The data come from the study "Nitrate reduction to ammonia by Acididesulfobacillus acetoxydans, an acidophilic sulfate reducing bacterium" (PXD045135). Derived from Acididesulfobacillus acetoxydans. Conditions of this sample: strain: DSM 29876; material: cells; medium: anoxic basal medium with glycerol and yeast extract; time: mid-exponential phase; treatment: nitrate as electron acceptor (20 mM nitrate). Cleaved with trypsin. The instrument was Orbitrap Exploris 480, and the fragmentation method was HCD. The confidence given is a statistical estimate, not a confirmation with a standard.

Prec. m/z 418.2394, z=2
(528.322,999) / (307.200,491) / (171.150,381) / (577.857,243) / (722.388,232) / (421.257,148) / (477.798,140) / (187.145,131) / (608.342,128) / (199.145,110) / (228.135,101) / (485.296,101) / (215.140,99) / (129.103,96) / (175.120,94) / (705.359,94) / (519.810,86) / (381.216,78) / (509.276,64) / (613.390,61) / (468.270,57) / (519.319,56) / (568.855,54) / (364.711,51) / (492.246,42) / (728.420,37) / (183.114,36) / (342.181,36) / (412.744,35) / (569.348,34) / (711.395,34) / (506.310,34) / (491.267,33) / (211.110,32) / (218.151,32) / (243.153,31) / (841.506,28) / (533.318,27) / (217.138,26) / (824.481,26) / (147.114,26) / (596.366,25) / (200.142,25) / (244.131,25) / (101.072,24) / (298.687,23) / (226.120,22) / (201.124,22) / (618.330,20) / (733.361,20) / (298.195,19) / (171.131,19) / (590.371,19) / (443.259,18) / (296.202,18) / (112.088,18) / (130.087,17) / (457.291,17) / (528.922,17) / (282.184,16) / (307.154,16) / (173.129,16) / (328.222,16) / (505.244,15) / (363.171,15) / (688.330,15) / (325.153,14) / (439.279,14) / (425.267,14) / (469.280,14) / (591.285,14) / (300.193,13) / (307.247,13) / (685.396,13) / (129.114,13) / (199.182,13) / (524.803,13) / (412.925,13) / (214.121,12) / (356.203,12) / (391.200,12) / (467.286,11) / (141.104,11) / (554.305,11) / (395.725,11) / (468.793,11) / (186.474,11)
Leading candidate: INVQYAK, probability 99%
Elemental formula: C38H62N10O11
Theoretical neutral mass: 834.4600 Da
Intensity explained: 20%
Protein match: Protein translocase subunit SecY (secY, A0A8S0WWB5)
Position in protein: 236-242
Organism: Acididesulfobacillus acetoxydans
Precursor neutral mass: 834.464 Da
Order not shown by the fragments: none
Matched peaks: 147.114 -> y1 | 218.151 -> y2 | 381.216 -> y3 | 509.276 -> y4 | 608.342 -> y5 | 722.388 -> y6 | 228.135 -> b2 | 618.330 -> b5 | 129.103 -> y1-H2O | 130.087 -> y1-NH3 | 201.124 -> y2-NH3 | 491.267 -> y4-H2O | 492.246 -> y4-NH3 | 705.359 -> y6-NH3 | 211.110 -> b2-NH3 | 200.142 -> a2 | 101.072 -> Q immonium
Another precursor seems to contribute: VVTLLDKPGRR, 3+, precursor 418.60. Ions: 175.120 -> y1 | 199.145 -> b2 | 300.193 -> b3 | 485.296 -> y4 | 613.390 -> y5 | 728.420 -> y6 | 841.506 -> y7